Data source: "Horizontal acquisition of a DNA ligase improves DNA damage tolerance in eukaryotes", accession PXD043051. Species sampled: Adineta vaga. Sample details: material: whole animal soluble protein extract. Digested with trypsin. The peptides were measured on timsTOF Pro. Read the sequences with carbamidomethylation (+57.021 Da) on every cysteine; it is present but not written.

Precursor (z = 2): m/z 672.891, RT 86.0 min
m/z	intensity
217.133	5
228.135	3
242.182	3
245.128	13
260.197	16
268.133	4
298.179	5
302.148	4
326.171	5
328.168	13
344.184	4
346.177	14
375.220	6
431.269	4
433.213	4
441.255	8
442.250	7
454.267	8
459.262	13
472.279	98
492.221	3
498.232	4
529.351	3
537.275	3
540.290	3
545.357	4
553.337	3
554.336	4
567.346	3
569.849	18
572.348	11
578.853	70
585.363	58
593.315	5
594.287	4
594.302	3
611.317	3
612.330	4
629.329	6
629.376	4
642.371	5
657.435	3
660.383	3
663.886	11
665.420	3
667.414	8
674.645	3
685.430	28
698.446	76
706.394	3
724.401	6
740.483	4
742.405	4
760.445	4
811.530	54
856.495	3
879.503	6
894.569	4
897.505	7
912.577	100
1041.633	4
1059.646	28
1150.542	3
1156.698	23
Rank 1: STPFTILLPDLK - 50%; else STPFTIILPDLK - 50%
Leucine and isoleucine cannot be told apart here.
Measured neutral mass: 1343.767 Da
Fragment ions under the best match:
- 912.577: y8
- 472.279: y4
- 698.446: y6
- 578.853: y10++
- 585.363: y5
- 811.530: y7
- 1059.646: y9
- 685.430: int(PFTILL)
- 1156.698: y10
- 569.849: y10-H2O++
- 260.197: y2
- 346.177: int(TPF)
- 459.262: int(PFTI)
- 245.128: int(PF)
- 328.168: int(TPF-H2O)
- 663.886: precursor-H2O++
- 572.348: int(PFTIL)
- 454.267: y4-H2O
- 629.329: b6-H2O
- 375.220: y3
- 217.133: int(PF-CO)
- 326.171: int(LPD)
- 894.569: y8-H2O
- 433.213: b4
- 629.376: y11++
- 1041.633: y9-H2O
- 567.346: y5-H2O